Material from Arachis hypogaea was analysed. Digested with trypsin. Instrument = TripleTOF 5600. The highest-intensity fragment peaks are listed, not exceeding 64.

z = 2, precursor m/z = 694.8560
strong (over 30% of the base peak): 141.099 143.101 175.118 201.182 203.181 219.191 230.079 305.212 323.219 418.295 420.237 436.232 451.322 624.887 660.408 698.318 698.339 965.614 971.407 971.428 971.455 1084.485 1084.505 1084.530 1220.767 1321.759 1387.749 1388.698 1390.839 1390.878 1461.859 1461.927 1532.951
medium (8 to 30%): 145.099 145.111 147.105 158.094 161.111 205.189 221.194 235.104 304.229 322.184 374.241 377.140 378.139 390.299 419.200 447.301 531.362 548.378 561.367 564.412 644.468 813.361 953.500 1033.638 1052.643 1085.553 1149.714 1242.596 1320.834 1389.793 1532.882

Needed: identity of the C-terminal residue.
R, that is, arginine.

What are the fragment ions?
175.118 is y1, 322.184 is y2, 436.232 is y3, 698.318 is y5, 813.361 is y6, 971.428 is y8, 418.295 is b1, 953.500 is b6, 158.094 is y1-NH3, 419.200 is y3-NH3, 390.299 is a1, 548.378 is a3, 305.212 is cleaved tag

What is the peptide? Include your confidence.
[iTRAQ8plex]-ISADFDNFR (very strong, 99%)

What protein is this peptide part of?
GrpE protein homolog (Ahy_B10g101863, A0A444X0M6), residues 169 to 177; the same sequence is also encoded elsewhere (other genes: 4).

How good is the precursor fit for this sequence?
Error -4.6 ppm vs. calculated m/z 694.8592.

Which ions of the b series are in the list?
b1 and b6.

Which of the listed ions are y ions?
y1, y2, y3, y5, y6 and y8.